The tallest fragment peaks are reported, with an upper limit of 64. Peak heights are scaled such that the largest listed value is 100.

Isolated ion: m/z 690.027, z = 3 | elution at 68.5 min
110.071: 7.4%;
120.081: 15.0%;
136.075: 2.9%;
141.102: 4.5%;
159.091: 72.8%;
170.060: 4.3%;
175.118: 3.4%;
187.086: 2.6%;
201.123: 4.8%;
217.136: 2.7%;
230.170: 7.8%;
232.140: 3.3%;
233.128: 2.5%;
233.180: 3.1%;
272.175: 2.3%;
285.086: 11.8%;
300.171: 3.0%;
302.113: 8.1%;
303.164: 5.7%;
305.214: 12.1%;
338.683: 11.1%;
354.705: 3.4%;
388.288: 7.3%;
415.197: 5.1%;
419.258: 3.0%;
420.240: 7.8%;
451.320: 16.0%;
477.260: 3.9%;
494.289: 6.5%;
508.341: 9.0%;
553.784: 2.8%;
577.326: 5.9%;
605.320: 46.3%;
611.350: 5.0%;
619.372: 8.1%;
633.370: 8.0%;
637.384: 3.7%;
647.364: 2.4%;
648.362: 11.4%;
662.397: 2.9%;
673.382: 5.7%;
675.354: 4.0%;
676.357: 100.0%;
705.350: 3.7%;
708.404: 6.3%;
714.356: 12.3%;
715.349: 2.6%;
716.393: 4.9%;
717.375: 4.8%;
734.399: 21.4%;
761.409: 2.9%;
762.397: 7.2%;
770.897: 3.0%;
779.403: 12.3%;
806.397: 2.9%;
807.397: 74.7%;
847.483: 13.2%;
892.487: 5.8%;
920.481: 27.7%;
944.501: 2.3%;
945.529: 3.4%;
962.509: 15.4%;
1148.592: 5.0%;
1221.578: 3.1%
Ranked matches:
- [TMTpro]-DGQAMLWDLN[Ammonia-loss]EGK[TMTpro] (prob. 0.75)
Fragment annotation:
159.09,immonium W
272.18,int LW-CO
300.17,int LW
302.11,int WD
305.21,cleaved tag
415.20,int LWD
420.24,b1
451.32,y1
477.26,b2
508.34,y2
577.33,a3
605.32,b3
619.37,y3-H2O
637.38,y3
648.36,a4
676.36,b4
716.39,y4-H2O
717.38,y4-NH3
734.40,y4
779.40,a5
807.40,b5
847.48,y5
892.49,a6
920.48,b6
944.50,y6-H2O
962.51,y6
1148.59,y7
1221.58,b8

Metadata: The sample analysed here came from Homo sapiens. Sample conditions: material: cells. Proteolytic enzyme: trypsin. Fragmentation technique: HCD.